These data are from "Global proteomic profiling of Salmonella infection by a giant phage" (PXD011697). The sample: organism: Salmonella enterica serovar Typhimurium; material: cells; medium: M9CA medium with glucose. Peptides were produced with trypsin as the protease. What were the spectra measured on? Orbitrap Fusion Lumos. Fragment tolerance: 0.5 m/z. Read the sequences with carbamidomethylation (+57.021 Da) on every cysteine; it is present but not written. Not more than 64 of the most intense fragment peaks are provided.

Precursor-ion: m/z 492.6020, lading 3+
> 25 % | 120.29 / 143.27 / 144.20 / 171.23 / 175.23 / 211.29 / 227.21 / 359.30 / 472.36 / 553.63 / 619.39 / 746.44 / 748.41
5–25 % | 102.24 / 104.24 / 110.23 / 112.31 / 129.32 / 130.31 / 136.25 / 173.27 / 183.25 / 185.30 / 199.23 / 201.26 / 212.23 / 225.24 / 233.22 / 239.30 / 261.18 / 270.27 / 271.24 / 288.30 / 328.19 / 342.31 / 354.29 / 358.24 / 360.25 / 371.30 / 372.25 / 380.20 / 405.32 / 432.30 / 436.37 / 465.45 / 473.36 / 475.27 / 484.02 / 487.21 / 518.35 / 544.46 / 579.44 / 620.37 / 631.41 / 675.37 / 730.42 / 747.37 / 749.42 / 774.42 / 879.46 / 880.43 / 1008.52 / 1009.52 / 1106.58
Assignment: GIVTPEMEFIAIR
Confidence in the match: almost certain, 99%
Monoisotopic mass: 1474.7854 Da
Precursor mass error: -0.8 ppm
Matched intensity: 47%
Cleavages seen: 11 of 12
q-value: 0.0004
Precursor neutral mass: 1474.784 Da
Order taken from the database: G1-I2
Peak labels:
y1 175.23
y2 288.30
y3 359.30
y4 472.36
y5 619.39
y6 748.41
y7 879.46
y8 1008.52
y9(2+) 553.63
b2 171.23
b3 270.27
b4 371.30
y3-NH3 342.31
y6-H2O 730.42
b6-H2O 579.44
a2 143.27
imm M 104.24
imm F 120.29
y3+i 360.25
y4+i 473.36
y5+i 620.37
y6+i 749.42